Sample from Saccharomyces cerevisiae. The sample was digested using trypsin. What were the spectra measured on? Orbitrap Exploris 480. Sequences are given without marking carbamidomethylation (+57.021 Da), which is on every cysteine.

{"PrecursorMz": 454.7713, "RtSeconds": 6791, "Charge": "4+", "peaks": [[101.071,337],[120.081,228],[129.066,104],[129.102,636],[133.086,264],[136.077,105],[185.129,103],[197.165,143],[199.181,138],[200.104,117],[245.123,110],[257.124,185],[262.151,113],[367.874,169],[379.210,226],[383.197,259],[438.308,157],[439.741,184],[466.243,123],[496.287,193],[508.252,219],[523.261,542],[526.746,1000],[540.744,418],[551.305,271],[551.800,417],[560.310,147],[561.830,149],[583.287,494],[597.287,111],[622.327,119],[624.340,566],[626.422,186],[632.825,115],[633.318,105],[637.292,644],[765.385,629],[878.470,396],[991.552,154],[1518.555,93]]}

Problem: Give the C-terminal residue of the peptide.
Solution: R, that is, arginine.

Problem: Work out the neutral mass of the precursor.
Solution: 1815.056 Da = 4 × (m/z − 1.00728).

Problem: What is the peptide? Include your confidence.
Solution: {"KIITIGAQLLKEEGFR": 0.99}

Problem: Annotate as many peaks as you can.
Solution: y_5 637.292 | y_6 765.385 | y_11 2+ 624.340 | y_9-NH3 2+ 551.800 | y_7 878.470 | Q immonium 101.071 | y_9-H2O 2+ 551.305 | y_6 2+ 383.197 | F immonium 120.081 | y_3 379.210 | y_4 508.252 | y_8 2+ 496.287 | b_6 626.422 | internal-GAQ 257.124 | y_7 2+ 439.741 | b_4-H2O 438.308 | y_8 991.552 | y_9 2+ 560.310 | internal-AQ 200.104 | internal-GA 129.066

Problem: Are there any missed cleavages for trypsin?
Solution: 2, on the C-terminal side of K1 and K11.

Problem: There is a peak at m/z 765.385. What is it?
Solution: The identity of the m/z 765.385 peak is y_6: the last 6 residues (KEEGFR), charge 1+.

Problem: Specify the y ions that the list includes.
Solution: y3, y4, y5, y6, y7, y8, y9 and y11.

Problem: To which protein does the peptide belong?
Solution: Succinate/fumarate mitochondrial transporter (SFC1, P33303), residues 258 to 273.